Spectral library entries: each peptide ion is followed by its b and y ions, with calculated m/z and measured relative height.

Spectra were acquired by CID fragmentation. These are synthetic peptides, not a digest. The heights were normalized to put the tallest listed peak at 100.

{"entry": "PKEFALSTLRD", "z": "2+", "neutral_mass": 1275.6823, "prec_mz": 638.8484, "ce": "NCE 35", "mz": [226.155,287.155,290.146,343.697,355.198,387.213,403.230,461.753,494.279,502.266,504.278,526.275,572.330,573.303,590.322,591.310,686.387,704.394,773.419,775.431,874.467,922.499,987.551,1051.542], "relInt": [19.5,2.3,10.3,1.1,23.0,2.3,8.0,1.1,3.4,16.1,24.1,16.1,88.5,56.3,66.7,66.7,39.1,49.4,10.3,47.1,4.6,70.1,5.7,100.0], "ann": ["b2","b5^2+","y2","b6^2+","b3","b7^2+","y3","y8^2+","b9^2+","b4","y4","y9^2+","b10^2+","b5","y10^2+","y5","b6","y6","b7","y7","b8","y8","b9","y9"]}

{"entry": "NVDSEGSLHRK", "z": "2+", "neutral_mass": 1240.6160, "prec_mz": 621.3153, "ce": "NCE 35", "mz": [214.119,303.214,329.146,349.209,413.730,416.178,440.273,457.246,514.760,545.220,548.263,553.357,564.294,602.242,640.389,689.274,697.410,802.358,826.453,913.485,939.417,1028.512,1095.518], "relInt": [18.9,18.9,16.2,10.8,2.7,5.4,35.1,91.9,100.0,8.1,54.1,21.6,40.6,5.4,16.2,5.4,81.1,5.4,24.3,56.7,21.6,78.4,16.2], "ann": ["b2","y2","b3","y6^2+","y7^2+","b4","y3","y8^2+","y9^2+","b5","b10^2+","y4","y10^2+","b6","y5","b7","y6","b8","y7","y8","b9","y9","b10"]}

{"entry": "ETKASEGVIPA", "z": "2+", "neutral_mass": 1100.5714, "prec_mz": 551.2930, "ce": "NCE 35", "mz": [187.108,300.192,436.248,456.282,458.243,486.772,506.769,517.262,743.393,802.394,871.488,915.478], "relInt": [45.0,13.0,5.0,2.0,4.0,2.0,8.0,2.0,2.0,13.0,2.0,100.0], "ann": ["y2","y3","y9^2+","y5","b9^2+","y10^2+","b10^2+","b5","y8","b8","y9","b9"]}

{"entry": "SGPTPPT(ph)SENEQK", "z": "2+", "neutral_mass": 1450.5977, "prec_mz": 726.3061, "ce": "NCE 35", "mz": [275.171,343.161,404.214,440.214,506.703,518.257,537.267,555.229,605.753,647.299,654.279,682.790,734.332,805.313,915.346,934.355,1012.398,1048.398,1109.451,1177.441,1210.499,1305.500], "relInt": [5.0,21.0,2.0,2.0,29.0,9.0,2.0,86.0,19.0,8.0,35.0,4.0,12.0,1.0,4.0,3.0,22.0,1.0,100.0,6.0,3.0,2.0], "ann": ["y2","b4","y3","b5","y8^2+","y4","b6","y9^2+","y10^2+","y5","y11^2+","y12^2+","y6","b8","y7","b9","y8","b10","y9","b11","y10","b12"]}

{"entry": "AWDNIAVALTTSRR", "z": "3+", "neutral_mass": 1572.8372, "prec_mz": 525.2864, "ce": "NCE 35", "mz": [258.124,373.151,452.272,487.791,519.300,544.333,601.354,658.868,751.907], "relInt": [10.0,1.0,1.0,12.0,2.0,2.0,9.0,100.0,6.0], "ann": ["b2","b3","y8^2+","y9^2+","y4","y10^2+","y11^2+","y12^2+","y13^2+"]}

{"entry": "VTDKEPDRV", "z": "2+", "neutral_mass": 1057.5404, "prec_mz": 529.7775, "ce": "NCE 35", "mz": [201.123,243.637,274.187,316.150,372.206,389.214,429.719,444.245,471.238,480.243,486.267,573.288,615.310,743.405,785.368,858.432,959.479], "relInt": [4.0,10.0,20.0,3.0,23.0,1.0,35.0,12.0,27.0,96.0,100.0,30.0,55.0,13.0,12.0,18.0,2.0], "ann": ["b2","y4^2+","y2","b3","y6^2+","y3","y7^2+","b4","b8^2+","y8^2+","y4","b5","y5","y6","b7","y7","y8"]}

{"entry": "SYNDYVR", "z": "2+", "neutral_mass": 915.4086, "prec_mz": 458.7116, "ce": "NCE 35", "mz": [175.119,251.103,274.187,333.664,365.146,415.196,437.251,480.173,552.278,643.236,666.321,742.304], "relInt": [5.0,31.0,6.0,3.0,2.0,4.0,9.0,5.0,15.0,1.0,100.0,3.0], "ann": ["y1","b2","y2","y5^2+","b3","y6^2+","y3","b4","y4","b5","y5","b6"]}

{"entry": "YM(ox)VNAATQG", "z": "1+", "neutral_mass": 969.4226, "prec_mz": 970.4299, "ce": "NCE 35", "mz": [311.106,447.220,524.217,561.263,595.254,660.331,666.292,767.339,807.367,895.398], "relInt": [3.0,1.0,10.0,8.0,18.0,10.0,44.0,43.0,2.0,100.0], "ann": ["b2","y5","b4","y6","b5","y7","b6","b7","y8","b8"]}

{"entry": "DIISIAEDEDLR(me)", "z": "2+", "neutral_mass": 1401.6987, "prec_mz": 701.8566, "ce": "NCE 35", "mz": [229.118,302.219,342.202,417.246,429.234,431.201,487.743,531.259,542.318,546.288,587.801,613.356,644.343,661.315,742.398,790.358,857.425,861.395,974.479,986.468,1061.511,1101.495,1174.595,1214.579], "relInt": [7.0,6.0,11.0,5.0,10.0,2.0,1.0,3.0,11.0,10.0,24.0,22.0,2.0,26.0,7.0,38.0,4.0,100.0,14.0,3.0,37.0,4.0,4.0,6.0], "ann": ["b2","y2","b3","y3","b4","y7^2+","y8^2+","y9^2+","b5","y4","y10^2+","b6","y11^2+","y5","b7","y6","b8","y7","y8","b9","y9","b10","y10","b11"]}

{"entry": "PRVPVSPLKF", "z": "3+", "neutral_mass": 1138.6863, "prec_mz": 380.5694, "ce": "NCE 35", "mz": [166.086,225.645,252.663,254.161,275.179,294.181,296.179,318.695,353.230,367.221,394.239,407.265,423.763,443.773,450.282,487.811,504.318,521.824,549.351,591.350,636.383,690.419,846.520], "relInt": [13.0,30.0,57.0,3.0,57.0,3.0,54.0,100.0,17.0,4.0,2.0,6.0,2.0,2.0,2.0,8.0,84.0,2.0,41.0,51.0,19.0,1.0,2.0], "ann": ["y1","b4^2+","y4^2+","b2","b5^2+","y2","y5^2+","b6^2+","b3","b7^2+","y7^2+","y3","b8^2+","y8^2+","b4","b9^2+","y4","y9^2+","b5","y5","b6","y6","b8"]}

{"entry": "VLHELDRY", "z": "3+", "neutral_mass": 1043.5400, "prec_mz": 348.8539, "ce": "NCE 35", "mz": [182.081,213.160,240.134,296.676,338.182,416.701,432.240,453.209,473.243,566.293,695.336], "relInt": [2.0,1.0,1.0,2.0,2.0,24.0,2.0,8.0,100.0,2.0,4.0], "ann": ["y1","b2","b4^2+","b5^2+","y2","y6^2+","b7^2+","y3","y7^2+","y4","y5"]}